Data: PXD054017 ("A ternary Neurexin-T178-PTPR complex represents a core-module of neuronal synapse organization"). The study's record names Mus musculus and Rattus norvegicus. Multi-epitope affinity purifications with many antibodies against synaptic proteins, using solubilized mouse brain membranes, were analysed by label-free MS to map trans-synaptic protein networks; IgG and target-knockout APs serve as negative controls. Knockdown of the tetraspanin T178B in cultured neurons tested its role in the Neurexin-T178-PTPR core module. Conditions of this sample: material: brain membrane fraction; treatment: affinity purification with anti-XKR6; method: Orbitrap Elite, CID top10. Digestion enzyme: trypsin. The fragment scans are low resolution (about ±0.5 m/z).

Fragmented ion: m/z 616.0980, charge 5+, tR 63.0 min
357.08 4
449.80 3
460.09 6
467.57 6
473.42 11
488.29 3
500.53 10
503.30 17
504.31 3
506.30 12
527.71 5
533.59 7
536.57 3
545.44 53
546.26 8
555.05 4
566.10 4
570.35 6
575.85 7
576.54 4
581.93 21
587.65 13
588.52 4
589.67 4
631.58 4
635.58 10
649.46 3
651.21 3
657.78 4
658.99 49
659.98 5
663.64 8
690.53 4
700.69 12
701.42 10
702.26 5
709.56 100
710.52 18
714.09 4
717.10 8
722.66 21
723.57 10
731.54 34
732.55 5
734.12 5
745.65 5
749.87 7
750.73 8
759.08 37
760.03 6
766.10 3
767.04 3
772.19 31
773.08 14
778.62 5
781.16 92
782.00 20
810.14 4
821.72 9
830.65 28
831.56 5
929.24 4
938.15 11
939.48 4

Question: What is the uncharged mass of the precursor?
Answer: 3075.454 Da = 5 × (m/z − 1.00728).

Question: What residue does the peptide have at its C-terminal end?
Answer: The residue is lysine (K).

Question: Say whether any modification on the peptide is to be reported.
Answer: No modification to report.

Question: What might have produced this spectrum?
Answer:
  QHEGYEVLKFDDVVTNLGNHYDPTTGK	high

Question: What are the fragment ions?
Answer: 709.56 is y13++ | 781.16 is b13++ or y7 | 545.44 is y10++ | 658.99 is y12++ | 759.08 is y14++ | 731.54 is b12++ | 830.65 is b14++ | 503.30 is y5 | 506.30 is y14+++ | 473.42 is y13+++ | 938.15 is b16++ or y25+++ | 821.72 is y22+++ or b14-H2O++ | 663.64 is b17+++ | 504.31 is y5 isotope